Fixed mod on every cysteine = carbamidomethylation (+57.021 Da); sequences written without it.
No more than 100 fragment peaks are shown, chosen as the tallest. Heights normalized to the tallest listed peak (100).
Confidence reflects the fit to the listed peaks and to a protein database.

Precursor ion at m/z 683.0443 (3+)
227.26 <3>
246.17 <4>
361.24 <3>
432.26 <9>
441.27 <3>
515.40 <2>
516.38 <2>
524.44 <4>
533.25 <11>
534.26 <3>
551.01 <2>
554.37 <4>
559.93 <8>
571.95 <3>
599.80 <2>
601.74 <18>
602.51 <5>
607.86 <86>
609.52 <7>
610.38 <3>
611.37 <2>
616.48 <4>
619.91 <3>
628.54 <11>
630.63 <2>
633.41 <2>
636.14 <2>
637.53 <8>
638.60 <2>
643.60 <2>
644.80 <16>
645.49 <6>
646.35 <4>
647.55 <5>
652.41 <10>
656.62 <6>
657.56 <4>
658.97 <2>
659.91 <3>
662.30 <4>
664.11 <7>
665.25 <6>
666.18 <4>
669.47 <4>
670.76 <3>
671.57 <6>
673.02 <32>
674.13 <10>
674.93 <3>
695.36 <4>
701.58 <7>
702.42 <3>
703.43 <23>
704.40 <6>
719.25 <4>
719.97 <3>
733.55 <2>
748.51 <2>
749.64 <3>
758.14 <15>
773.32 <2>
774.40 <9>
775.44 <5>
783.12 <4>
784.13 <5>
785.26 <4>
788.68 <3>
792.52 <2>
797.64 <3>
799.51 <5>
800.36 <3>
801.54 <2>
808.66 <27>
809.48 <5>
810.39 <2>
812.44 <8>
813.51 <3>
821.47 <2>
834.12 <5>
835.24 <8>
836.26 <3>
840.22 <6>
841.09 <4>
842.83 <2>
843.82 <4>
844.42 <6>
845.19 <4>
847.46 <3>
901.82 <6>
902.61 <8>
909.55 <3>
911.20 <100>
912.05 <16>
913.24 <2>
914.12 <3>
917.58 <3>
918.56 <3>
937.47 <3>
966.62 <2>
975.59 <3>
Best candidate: IIPIDDHIGVSIAGLTADAR [firm]
Mods: none
Chemical formula: C90H151N25O29
Error: +0.1 ppm
Explained intensity: 49%
Bonds covered: 8 of 19
Fragment assignments: 227.26 [b2], 246.17 [y2], 361.24 [y3], 432.26 [y4], 533.25 [y5], 607.86 [y18+++], 628.54 [b12-H2O++ or y6-H2O], 637.53 [b12++], 673.02 [b13++], 703.43 [y7], 704.40 [y7 isotope], 758.14 [b15++], 774.40 [y8], 775.44 [y8 isotope], 808.66 [b16++], 911.20 [y18++], 917.58 [b8]

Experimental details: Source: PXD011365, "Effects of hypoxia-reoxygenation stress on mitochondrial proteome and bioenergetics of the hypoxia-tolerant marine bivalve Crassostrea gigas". Taxon: Magallana gigas. Recorded for this sample: material: gill mitochondria; extract: phosphoprotein-enriched mitochondrial proteins. The proteins were cleaved with trypsin. The fragment scans are low resolution (about ±0.5 m/z).